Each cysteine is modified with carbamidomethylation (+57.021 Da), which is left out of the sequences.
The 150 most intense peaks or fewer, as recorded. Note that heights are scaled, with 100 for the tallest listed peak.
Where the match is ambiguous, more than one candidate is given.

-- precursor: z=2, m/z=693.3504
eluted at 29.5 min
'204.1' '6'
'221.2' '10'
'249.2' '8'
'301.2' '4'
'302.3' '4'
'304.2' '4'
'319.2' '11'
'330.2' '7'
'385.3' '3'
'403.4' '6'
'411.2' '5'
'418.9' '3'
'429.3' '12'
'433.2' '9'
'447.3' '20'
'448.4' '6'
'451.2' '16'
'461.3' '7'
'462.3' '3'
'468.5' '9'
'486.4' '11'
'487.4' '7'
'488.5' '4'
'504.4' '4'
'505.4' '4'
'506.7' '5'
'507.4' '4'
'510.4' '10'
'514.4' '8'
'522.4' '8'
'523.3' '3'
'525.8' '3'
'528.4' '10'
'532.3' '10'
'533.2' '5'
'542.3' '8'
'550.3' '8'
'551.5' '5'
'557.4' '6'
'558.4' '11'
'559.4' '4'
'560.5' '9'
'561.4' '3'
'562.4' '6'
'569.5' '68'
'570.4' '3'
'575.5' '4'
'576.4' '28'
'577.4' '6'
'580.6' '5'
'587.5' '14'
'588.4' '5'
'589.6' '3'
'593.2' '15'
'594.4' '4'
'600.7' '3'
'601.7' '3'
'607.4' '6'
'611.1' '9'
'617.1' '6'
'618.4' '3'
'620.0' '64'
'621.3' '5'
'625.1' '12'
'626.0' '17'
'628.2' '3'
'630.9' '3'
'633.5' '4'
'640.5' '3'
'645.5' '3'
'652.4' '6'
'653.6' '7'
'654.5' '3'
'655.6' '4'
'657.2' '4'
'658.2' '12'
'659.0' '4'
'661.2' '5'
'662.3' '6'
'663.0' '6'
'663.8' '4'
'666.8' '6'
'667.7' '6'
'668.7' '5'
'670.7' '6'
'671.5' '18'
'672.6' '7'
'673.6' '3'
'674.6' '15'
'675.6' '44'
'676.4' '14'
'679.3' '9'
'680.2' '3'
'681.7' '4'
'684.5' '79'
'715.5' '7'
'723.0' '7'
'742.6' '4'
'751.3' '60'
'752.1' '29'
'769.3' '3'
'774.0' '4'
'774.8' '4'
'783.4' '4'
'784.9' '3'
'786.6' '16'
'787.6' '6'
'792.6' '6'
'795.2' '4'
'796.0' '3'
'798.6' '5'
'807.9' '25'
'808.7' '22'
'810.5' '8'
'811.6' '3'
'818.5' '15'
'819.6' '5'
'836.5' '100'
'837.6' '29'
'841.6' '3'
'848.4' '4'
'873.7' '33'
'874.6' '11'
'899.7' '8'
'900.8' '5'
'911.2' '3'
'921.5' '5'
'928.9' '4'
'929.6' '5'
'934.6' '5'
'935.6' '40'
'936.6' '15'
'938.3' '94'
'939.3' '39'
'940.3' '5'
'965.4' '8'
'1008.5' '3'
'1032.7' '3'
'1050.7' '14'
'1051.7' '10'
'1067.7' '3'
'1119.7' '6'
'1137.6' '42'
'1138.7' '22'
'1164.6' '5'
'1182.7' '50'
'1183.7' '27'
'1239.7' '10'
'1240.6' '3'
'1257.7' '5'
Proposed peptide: FTSDVFLEKDGK (99%)
Mods: none
Calculated mass: 1384.6874 Da
Precursor error: -0.9 ppm
Share of listed intensity explained: 46%
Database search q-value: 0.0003
Protein match: HPr-like protein Crh (crh, O06976)
Location: 29-40
Protein's organism: Bacillus subtilis
Order not shown by the fragments: F6-L7
Fragment assignments:
204.1,y2
221.2,a2
249.2,b2
319.2,y3
429.3,y4-H2O
433.2,b4-H2O
447.3,y4
448.4,y4 isotope
451.2,b4
468.5,y8++
522.4,a5
532.3,b5-H2O
550.3,b5
558.4,y5-H2O
560.5,y10-H2O++
569.5,y10++
576.4,y5
577.4,y5 isotope
620.0,y11++
679.3,b6-H2O
680.2,b6-H2O isotope
684.5,prec-H2O++
810.5,b7
811.6,b7 isotope
818.5,y7-H2O
836.5,y7
837.6,y7 isotope
921.5,b8-H2O
935.6,y8
936.6,y8 isotope
1050.7,y9
1051.7,y9 isotope
1137.6,y10
1138.7,y10 isotope
1164.6,b10-H2O
1182.7,b10
1183.7,b10 isotope
1239.7,b11
1240.6,b11 isotope

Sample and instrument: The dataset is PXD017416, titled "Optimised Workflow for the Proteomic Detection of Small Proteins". Material from Bacillus subtilis subsp. subtilis str. 168 was analysed. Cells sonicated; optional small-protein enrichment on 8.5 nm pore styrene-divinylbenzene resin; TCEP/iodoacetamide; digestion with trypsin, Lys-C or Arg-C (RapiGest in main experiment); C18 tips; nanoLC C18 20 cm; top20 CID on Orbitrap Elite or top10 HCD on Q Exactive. The sample: strain: 168 trp+; material: cells (intracellular proteins); extract: Arg-C digest; method: LTQ Orbitrap Elite, CID. The enzyme used for digestion was trypsin. Fragmentation method: CID. The fragment scans are low resolution (about ±0.5 m/z).